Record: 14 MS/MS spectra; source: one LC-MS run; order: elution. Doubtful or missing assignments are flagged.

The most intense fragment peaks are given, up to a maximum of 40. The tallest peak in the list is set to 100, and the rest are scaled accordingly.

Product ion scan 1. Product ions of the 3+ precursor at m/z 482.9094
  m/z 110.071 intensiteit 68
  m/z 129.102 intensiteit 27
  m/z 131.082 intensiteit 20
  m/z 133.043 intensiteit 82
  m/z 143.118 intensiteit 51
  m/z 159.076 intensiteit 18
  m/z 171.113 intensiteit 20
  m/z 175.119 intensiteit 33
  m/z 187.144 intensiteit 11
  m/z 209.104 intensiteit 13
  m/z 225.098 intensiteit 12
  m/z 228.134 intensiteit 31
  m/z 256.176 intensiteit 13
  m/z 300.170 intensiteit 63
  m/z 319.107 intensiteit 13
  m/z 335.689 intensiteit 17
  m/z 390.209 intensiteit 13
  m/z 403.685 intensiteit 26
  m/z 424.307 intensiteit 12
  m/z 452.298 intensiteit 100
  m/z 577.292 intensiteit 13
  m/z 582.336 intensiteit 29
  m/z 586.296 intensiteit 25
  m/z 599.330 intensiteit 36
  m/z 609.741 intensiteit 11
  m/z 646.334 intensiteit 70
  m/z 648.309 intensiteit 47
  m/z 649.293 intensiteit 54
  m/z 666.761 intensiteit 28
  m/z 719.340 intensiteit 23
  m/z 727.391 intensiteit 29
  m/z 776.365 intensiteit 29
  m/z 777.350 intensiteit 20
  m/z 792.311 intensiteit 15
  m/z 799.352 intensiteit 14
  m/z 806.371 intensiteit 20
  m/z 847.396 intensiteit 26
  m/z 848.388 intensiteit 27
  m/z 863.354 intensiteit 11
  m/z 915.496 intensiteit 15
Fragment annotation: 175.119 (y1), 256.176 (b2), 300.170 (b5++), 335.689 (b6++), 390.209 (y3), 452.298 (b4), 599.330 (b5), 649.293 (y6), 727.391 (b7), 777.350 (y8), 848.388 (y9)
Matches: {"RVPVM[Oxidation]AGAGSN[Deamidated]NTR": "likely, 75%", "RVPVM[Oxidation]AGAGSNNTR via the M+1 peak": "long shot, 15%"}
The 1 Da shift has two readings: isotope or deamidation.

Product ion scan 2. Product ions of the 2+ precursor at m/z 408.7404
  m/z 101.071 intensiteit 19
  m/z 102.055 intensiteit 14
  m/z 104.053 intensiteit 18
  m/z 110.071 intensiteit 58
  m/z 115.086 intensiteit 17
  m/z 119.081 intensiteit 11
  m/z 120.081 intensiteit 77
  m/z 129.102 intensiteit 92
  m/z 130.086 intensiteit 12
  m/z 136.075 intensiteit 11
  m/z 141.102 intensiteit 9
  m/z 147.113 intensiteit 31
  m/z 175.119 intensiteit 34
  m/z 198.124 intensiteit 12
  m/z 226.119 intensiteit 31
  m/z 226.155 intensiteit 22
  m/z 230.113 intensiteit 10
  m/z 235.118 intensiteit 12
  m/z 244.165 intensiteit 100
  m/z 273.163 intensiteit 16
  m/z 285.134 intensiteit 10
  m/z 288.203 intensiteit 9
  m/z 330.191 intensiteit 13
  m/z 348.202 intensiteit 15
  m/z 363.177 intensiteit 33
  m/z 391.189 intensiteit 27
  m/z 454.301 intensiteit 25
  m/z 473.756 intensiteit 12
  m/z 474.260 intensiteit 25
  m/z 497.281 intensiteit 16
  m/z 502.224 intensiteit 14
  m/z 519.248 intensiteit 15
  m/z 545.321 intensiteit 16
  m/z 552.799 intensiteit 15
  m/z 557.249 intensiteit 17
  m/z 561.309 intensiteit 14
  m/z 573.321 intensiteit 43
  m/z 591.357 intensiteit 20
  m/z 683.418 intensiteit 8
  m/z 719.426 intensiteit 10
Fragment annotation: 101.071 (imm(Q)), 110.071 (imm(H)), 129.102 (y1-H2O), 130.086 (y1-NH3), 147.113 (y1), 198.124 (a2), 226.119 (b2), 226.155 (y2-H2O), 244.165 (y2), 348.202 (internal HPL), 363.177 (b3), 454.301 (y4), 545.321 (a5), 573.321 (b5), 591.357 (y5), 719.426 (y6)
Matches: {"PQHPLPK": "near certain, 98%"}
Modifications: none
Elemental formula: C38H61N11O9
Calculated mass: 815.4654 Da

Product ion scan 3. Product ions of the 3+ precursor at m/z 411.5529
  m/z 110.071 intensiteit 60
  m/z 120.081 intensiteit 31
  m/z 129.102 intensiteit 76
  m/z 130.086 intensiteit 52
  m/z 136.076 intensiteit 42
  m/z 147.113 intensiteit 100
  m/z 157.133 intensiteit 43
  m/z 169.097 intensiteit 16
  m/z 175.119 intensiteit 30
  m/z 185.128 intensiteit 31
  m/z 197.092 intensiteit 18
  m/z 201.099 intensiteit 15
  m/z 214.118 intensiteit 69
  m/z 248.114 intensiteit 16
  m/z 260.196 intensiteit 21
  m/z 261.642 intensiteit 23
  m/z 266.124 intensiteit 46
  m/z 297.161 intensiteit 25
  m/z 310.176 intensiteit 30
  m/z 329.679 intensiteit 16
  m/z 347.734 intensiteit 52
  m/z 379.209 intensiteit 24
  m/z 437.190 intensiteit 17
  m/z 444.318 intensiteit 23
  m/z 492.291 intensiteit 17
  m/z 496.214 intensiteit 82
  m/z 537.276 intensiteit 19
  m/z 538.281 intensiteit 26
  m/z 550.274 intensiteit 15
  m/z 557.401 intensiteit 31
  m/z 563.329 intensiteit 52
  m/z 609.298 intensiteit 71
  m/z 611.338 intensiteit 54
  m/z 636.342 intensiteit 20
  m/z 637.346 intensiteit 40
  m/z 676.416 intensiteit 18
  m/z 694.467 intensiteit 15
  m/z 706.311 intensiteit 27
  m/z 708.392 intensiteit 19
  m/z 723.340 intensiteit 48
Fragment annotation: 110.071 (imm(H)), 129.102 (y1-H2O), 130.086 (y1-NH3), 136.076 (imm(Y)), 147.113 (y1), 310.176 (y2), 437.190 (b4), 550.274 (b5), 611.338 (y5)
Matches: {"GQHNLASLTYK via the M+1 peak": "near certain, 99%"}
Modifications: none
Elemental formula: C54H86N16O17
Calculated mass: 1230.6357 Da

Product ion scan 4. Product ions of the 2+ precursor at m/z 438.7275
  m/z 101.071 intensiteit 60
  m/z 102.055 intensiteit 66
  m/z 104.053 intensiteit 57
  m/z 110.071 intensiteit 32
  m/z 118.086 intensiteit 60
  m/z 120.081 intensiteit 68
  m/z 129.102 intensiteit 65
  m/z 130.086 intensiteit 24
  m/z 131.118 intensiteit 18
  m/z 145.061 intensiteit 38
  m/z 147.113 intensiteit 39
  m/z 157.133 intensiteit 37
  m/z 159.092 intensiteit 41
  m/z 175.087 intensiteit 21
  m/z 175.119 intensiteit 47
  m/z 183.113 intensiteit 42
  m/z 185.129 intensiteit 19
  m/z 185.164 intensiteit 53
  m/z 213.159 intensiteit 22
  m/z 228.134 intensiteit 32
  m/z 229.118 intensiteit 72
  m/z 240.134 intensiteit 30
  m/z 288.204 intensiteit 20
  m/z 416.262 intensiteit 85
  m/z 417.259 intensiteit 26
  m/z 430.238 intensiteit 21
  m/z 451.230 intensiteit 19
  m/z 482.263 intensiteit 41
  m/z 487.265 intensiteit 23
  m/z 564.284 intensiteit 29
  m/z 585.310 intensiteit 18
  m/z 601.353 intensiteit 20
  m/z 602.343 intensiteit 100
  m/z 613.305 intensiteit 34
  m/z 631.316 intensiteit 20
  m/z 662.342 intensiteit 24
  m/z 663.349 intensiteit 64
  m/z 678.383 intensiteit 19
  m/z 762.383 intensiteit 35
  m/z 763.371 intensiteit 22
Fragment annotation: 102.055 (imm(E)), 145.061 (b2), 159.092 (imm(W)), 175.119 (y1), 288.204 (y2), 416.262 (y4), 585.310 (y5-NH3), 602.343 (y5)
Matches: {"SGEWGAIR via the M+1 peak": "very likely, 90%"}
Modifications: none
Elemental formula: C38H58N12O12
Calculated mass: 874.4297 Da
Taxon: Rhizobium johnstonii

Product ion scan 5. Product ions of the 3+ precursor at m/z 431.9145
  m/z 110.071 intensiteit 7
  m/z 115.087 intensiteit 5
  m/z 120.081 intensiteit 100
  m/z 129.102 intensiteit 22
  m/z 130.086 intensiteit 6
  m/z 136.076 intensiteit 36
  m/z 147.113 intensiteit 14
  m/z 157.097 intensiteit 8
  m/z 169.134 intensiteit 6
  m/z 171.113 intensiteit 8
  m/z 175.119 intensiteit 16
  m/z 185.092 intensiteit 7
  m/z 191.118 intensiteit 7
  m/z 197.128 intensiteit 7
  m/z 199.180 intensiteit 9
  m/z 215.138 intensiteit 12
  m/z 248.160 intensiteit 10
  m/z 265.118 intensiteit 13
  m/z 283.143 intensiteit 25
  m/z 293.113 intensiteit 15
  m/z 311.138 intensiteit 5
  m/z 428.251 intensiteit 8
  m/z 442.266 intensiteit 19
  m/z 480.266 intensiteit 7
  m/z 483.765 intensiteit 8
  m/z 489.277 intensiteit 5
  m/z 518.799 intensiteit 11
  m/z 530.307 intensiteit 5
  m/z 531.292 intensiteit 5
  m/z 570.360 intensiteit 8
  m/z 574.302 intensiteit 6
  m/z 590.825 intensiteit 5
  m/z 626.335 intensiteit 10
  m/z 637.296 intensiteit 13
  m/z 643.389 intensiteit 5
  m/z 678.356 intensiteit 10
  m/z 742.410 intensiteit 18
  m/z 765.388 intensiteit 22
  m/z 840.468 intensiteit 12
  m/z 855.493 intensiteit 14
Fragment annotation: 110.071 (imm(H)), 171.113 (b2), 175.119 (y1), 489.277 (y4), 518.799 (y9++), 590.825 (y11++), 626.335 (y5), 840.468 (y7)
Matches: {"IGSPVTLHNSIR": "toss-up, 45%", "IGSPVTLHNSLR": "toss-up, 45%"}
The I/L forms fit the peaks equally well.

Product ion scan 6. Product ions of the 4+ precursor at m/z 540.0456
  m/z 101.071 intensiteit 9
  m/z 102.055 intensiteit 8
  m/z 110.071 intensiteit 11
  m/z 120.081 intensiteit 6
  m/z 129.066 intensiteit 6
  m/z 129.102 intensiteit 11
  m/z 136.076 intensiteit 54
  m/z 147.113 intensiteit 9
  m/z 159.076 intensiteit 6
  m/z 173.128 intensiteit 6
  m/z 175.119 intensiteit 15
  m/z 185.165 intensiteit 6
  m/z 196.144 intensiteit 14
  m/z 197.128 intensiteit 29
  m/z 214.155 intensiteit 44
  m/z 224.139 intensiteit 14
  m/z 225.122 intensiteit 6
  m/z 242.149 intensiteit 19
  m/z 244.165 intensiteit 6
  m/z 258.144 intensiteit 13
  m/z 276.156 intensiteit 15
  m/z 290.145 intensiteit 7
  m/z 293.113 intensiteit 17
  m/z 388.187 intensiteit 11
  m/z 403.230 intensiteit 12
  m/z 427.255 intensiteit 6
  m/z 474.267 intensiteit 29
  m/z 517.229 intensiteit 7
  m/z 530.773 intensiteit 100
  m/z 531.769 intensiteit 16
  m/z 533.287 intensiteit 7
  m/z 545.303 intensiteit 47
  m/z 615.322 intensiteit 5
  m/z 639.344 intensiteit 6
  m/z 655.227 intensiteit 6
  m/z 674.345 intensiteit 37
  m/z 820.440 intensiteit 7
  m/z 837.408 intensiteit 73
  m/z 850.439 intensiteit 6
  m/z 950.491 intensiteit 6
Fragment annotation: 101.071 (a1), 102.055 (imm(E)), 110.071 (imm(H)), 129.102 (y1-H2O), 147.113 (y1), 214.155 (a2), 224.139 (b2-H2O), 225.122 (b2-NH3), 242.149 (b2), 258.144 (y2-H2O), 276.156 (y2), 615.322 (b12++)
Matches: {"QIASGASHNLLHLARPVDEK via the M+1 peak": "toss-up, 60%"}

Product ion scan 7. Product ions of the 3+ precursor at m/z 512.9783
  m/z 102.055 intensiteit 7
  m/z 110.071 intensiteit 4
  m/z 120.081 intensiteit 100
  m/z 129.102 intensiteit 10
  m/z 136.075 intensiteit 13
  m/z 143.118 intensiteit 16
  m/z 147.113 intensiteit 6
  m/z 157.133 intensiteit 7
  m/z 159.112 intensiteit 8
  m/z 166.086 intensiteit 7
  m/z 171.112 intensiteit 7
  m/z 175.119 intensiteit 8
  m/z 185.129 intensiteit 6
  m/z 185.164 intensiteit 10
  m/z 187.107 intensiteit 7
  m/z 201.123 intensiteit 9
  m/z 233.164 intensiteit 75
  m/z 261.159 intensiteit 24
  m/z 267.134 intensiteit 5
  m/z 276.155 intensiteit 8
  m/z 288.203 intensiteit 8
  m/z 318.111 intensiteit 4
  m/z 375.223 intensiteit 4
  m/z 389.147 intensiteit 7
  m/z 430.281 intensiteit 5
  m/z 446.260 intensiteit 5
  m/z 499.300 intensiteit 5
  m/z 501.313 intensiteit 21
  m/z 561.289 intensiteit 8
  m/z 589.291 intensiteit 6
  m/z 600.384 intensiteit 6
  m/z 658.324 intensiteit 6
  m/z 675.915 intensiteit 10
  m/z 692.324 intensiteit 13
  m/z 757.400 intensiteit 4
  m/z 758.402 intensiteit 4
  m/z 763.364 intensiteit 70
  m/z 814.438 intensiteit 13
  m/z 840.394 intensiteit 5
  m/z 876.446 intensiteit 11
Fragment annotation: 159.112 (a2), 175.119 (y1), 187.107 (b2), 288.203 (y2), 430.281 (y4), 501.313 (y5), 600.384 (y6), 675.915 (y12++)
Matches: {"VSPQK[Carbamidomethyl]LNLVAAAIR": "long shot, 35%"}

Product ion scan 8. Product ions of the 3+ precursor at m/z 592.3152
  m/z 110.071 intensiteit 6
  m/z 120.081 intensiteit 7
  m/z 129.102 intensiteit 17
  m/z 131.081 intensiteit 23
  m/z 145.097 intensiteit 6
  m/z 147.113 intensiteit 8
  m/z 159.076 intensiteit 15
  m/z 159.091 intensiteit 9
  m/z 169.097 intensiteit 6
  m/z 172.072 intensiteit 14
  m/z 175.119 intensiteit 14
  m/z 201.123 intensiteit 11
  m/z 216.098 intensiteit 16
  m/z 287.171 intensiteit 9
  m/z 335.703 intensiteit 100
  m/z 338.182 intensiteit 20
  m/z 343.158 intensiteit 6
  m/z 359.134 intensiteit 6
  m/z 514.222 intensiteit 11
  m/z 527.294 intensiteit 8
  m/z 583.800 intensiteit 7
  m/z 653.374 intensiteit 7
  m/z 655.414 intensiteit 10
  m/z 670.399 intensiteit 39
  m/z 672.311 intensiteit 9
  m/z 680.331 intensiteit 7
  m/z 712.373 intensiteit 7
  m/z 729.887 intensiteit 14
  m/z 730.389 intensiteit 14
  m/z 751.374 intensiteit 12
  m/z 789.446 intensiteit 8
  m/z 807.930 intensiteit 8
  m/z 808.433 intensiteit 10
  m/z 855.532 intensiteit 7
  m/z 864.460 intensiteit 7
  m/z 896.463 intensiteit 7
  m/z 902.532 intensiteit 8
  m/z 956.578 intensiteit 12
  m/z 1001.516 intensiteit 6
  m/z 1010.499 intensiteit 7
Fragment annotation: 110.071 (imm(H)), 131.081 (a2), 159.076 (b2), 175.119 (y1), 216.098 (b3), 338.182 (y2), 343.158 (internal GAVD), 680.331 (y6), 729.887 (y14++), 730.389 (y14++ iso1), 751.374 (y7), 807.930 (y16++), 808.433 (y16++ iso1), 864.460 (y8), 1001.516 (y9)
Matches: {"SAGVSVVATHLAGAVDYR via the M+2 peak": "near certain, 99%"}
Modifications: none
Elemental formula: C77H125N23O25
Calculated mass: 1771.9217 Da

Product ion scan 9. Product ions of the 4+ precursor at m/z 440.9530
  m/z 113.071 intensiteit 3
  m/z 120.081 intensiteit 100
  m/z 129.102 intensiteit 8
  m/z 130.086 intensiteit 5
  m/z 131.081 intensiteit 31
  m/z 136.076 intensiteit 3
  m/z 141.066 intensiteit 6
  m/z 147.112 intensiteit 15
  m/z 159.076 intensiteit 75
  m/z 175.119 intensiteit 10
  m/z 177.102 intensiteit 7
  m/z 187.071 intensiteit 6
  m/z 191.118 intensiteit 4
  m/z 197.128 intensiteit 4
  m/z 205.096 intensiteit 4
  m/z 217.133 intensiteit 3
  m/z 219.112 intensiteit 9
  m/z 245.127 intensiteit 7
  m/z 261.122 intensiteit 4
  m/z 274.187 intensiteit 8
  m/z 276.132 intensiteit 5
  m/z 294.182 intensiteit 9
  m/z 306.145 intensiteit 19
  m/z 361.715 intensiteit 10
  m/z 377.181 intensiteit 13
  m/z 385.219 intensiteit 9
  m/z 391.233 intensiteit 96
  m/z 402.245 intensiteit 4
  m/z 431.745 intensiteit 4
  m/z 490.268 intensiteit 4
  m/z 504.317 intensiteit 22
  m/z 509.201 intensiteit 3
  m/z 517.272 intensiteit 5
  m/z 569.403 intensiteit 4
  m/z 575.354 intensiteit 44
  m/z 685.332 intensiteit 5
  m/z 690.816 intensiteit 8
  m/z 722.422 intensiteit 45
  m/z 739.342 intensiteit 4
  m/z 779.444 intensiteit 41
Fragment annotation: 120.081 (imm(F)), 159.076 (a2), 175.119 (y1), 187.071 (b2), 274.187 (y2), 385.219 (y3-NH3), 402.245 (y3), 517.272 (y4), 690.816 (y11++), 739.342 (y12++)
Matches: {"DAPPPPFEQVQDQVR with a calcium ion in place of two protons (+37.947 Da) (unlocalised)": "likely, 75%"}

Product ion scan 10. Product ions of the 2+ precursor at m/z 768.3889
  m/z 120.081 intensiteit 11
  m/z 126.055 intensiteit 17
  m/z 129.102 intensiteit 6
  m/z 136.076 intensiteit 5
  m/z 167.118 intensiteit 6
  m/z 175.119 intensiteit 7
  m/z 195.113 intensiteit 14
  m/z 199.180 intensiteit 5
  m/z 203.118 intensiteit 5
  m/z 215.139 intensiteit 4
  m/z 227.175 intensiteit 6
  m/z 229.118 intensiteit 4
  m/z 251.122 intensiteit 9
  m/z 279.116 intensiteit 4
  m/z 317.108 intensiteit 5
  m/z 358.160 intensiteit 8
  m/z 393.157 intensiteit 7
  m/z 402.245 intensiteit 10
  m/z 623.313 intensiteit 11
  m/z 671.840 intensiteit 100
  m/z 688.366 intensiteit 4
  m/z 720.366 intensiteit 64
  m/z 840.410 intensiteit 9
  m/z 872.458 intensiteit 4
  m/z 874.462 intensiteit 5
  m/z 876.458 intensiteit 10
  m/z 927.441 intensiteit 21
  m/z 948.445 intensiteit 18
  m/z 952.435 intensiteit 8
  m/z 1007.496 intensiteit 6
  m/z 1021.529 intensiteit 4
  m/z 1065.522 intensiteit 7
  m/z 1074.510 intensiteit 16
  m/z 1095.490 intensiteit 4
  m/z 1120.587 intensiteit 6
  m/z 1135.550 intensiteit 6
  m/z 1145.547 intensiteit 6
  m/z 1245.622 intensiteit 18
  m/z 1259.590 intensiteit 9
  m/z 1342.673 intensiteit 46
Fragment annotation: 120.081 (imm(F)), 175.119 (y1), 215.139 (a2), 688.366 (y6), 874.462 (y8), 1021.529 (y9), 1342.673 (b13-H2O)
Matches: {"ELAAEFSVSPETVR via the M+1 peak": "toss-up, 55%", "LILTM[Oxidation]PETMSVER": "long shot, 15%"}
The evidence is split between these peptides.

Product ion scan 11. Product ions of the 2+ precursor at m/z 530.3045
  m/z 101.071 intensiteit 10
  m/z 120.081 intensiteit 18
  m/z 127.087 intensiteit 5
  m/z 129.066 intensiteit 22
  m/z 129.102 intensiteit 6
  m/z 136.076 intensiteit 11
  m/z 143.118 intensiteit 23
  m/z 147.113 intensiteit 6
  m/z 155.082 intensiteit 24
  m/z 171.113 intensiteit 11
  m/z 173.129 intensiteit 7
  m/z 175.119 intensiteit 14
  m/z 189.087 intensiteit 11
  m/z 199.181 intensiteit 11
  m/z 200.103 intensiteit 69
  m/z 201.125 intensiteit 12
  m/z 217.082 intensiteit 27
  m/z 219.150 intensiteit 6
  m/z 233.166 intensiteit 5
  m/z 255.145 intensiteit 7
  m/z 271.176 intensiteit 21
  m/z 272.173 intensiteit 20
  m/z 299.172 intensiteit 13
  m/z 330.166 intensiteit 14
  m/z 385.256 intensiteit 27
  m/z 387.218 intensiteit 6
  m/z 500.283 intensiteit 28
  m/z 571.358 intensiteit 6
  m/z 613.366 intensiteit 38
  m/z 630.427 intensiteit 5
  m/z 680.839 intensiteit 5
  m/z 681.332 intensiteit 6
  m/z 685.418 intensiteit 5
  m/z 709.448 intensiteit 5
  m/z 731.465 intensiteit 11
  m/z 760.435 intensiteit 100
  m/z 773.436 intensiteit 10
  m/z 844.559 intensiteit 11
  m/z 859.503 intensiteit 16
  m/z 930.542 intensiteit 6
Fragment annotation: 101.071 (a2), 120.081 (imm(F)), 129.066 (b2), 143.118 (internal AV-CO), 171.113 (internal AV), 175.119 (y1), 200.103 (b3), 255.145 (y2-NH3), 271.176 (a4), 272.173 (y2), 299.172 (b4), 385.256 (y3), 500.283 (y4), 613.366 (y5), 760.435 (y6), 859.503 (y7), 930.542 (y8)
Matches: {"GAAVFIDIPR via the M+1 peak": "near certain, 99%"}
Modifications: none
Elemental formula: C49H79N13O13
Calculated mass: 1057.5920 Da
Taxon: Rhizobium johnstonii

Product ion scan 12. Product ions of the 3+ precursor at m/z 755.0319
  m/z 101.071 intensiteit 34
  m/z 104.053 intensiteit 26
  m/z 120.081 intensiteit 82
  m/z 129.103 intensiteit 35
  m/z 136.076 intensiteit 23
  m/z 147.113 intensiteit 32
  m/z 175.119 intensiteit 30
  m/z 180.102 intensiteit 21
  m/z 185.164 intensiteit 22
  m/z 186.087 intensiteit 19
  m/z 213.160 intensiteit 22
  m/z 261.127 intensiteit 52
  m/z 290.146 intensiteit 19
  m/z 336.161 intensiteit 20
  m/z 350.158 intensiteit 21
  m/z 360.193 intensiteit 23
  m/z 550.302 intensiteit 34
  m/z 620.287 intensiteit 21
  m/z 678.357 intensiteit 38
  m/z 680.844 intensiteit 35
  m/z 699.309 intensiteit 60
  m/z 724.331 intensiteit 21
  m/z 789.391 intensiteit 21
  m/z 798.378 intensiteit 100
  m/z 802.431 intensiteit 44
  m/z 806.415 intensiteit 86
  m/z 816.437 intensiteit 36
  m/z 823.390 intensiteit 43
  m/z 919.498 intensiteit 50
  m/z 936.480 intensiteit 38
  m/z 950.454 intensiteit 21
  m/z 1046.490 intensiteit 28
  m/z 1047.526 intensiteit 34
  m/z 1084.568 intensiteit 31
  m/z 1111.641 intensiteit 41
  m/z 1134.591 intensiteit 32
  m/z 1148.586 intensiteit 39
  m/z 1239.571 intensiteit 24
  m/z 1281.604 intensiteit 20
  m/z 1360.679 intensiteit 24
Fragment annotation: 104.053 (imm(M)), 120.081 (imm(F)), 129.103 (y1-H2O), 147.113 (y1), 724.331 (b7), 802.431 (y8), 823.390 (b8), 936.480 (b9), 1046.490 (y10)
Matches: {"ALSHDAEVIFMDEPTSAIGEK via the M+3 peak": "very likely, 90%"}
Modifications: none
Elemental formula: C98H154N24O35S
Calculated mass: 2259.0729 Da

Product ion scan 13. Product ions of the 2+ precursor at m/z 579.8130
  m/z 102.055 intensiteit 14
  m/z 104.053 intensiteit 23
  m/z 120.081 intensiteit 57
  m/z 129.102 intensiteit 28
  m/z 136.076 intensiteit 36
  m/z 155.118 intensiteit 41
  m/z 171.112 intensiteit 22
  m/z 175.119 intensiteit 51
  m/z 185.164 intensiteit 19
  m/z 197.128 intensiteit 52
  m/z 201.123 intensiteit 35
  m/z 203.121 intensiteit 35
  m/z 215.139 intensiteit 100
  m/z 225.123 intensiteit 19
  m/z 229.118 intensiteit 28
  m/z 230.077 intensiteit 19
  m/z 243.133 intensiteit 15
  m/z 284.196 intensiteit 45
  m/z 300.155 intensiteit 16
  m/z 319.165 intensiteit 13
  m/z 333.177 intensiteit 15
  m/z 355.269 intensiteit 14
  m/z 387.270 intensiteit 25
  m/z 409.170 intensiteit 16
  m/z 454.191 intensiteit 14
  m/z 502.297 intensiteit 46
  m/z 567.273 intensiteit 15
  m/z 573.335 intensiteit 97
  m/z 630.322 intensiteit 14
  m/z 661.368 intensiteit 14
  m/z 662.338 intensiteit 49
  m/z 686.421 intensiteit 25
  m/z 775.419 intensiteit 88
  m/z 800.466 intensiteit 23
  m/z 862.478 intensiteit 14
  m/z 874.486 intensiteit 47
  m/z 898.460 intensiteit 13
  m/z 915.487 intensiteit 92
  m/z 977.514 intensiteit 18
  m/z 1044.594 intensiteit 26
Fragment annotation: 102.055 (a1), 175.119 (y1), 201.123 (internal ID-CO), 215.139 (a2), 225.123 (b2-H2O), 229.118 (internal ID), 230.077 (internal DN), 243.133 (b2), 300.155 (internal LAD), 387.270 (y3), 454.191 (b4-H2O), 502.297 (y4), 567.273 (b5-H2O), 573.335 (y5), 686.421 (y6), 800.466 (y7), 898.460 (y8-NH3), 915.487 (y8)
Matches: {"EIDNLADLVR via the M+1 peak": "near certain, 99%"}
Modifications: none
Elemental formula: C49H84N14O18
Calculated mass: 1156.6088 Da

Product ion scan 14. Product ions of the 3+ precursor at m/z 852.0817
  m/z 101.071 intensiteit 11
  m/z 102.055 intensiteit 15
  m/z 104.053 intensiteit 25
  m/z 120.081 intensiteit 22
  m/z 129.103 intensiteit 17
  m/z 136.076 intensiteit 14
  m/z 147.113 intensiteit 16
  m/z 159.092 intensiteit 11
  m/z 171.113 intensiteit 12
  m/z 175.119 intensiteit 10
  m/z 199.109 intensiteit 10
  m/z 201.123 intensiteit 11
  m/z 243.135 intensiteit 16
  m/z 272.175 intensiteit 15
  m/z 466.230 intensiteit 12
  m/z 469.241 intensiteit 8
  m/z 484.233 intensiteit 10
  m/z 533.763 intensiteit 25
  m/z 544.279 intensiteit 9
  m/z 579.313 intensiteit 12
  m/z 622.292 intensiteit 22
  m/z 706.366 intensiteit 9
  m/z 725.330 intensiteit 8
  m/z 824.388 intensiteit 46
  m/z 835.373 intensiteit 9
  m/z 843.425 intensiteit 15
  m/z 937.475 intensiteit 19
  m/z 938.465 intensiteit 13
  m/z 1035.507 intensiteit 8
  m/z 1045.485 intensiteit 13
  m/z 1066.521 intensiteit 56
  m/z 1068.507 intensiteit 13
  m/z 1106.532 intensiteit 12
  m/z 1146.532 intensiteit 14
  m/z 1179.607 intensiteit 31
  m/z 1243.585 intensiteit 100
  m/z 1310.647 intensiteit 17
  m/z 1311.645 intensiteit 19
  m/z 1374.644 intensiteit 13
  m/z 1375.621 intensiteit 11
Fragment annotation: 102.055 (imm(E)), 104.053 (imm(M)), 120.081 (imm(F)), 129.103 (y1-H2O), 136.076 (imm(Y)), 147.113 (y1), 171.113 (b2), 199.109 (internal PT), 243.135 (internal IE), 469.241 (b10++), 533.763 (b11++), 544.279 (y4), 622.292 (y11++), 725.330 (b8), 824.388 (b9), 843.425 (y7), 937.475 (b10), 1045.485 (y9), 1066.521 (b11), 1146.532 (y10), 1179.607 (b12), 1243.585 (y11), 1310.647 (b13), 1311.645 (b13 iso1), 1374.644 (y12)
Matches: {"VASHSGEGVIELMPTSDGEIYSFK via the M+1 peak": "near certain, 99%"}
Modifications: none
Elemental formula: C112H173N27O39S
Calculated mass: 2552.2105 Da

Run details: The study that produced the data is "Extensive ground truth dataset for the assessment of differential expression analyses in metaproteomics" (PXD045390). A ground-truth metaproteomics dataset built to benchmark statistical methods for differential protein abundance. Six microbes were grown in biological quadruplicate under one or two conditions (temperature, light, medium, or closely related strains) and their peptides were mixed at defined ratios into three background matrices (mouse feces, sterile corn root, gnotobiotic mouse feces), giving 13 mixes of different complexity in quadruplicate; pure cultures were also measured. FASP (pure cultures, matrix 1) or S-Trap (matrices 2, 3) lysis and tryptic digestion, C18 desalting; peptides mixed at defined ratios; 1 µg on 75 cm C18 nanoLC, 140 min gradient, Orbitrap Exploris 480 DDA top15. enzyme=trypsin. Instrument = Orbitrap Exploris 480; fragmentation = HCD.